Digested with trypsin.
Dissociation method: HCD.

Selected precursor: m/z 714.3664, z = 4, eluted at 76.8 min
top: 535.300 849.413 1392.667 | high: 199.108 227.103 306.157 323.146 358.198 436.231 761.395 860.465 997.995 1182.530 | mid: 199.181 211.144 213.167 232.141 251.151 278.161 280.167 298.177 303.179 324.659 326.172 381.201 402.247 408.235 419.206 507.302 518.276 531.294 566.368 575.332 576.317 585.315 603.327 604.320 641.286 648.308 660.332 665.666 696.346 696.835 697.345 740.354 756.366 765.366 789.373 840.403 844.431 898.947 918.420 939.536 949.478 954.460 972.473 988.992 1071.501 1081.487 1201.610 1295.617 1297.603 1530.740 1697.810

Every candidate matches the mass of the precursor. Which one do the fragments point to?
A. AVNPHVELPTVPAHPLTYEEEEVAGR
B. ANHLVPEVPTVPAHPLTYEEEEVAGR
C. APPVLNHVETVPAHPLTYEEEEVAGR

Answer: B (ANHLVPEVPTVPAHPLTYEEEEVAGR).

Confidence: very strong
What each peak is:
199.108  internal-PT
211.144  internal-PL
227.103  internal-PE
232.141  y2
251.151  internal-HL
280.167  internal-VPT-H2O
298.177  internal-VPT
303.179  y3
306.157  internal-PAH
323.146  b3
326.172  internal-VPE
381.201  b7²⁺
402.247  y4
408.235  a4
419.206  b4-NH3
436.231  b4
507.302  a5
518.276  b5-NH3
531.294  y5
535.300  b5
603.327  internal-PTVPAH
648.308  y11²⁺
660.332  y6
665.666  y18³⁺
696.835  y12²⁺
756.366  y13-H2O²⁺
761.395  b7
765.366  y13²⁺
789.373  y7
840.403  y15-H2O²⁺
849.413  y15²⁺
860.465  b8
898.947  y16²⁺
918.420  y8
949.478  y17²⁺
988.992  y18-H2O²⁺
997.995  y18²⁺
1081.487  y9
1182.530  y10
1201.610  y22-NH3²⁺
1295.617  y11
1392.667  y12
1697.810  y15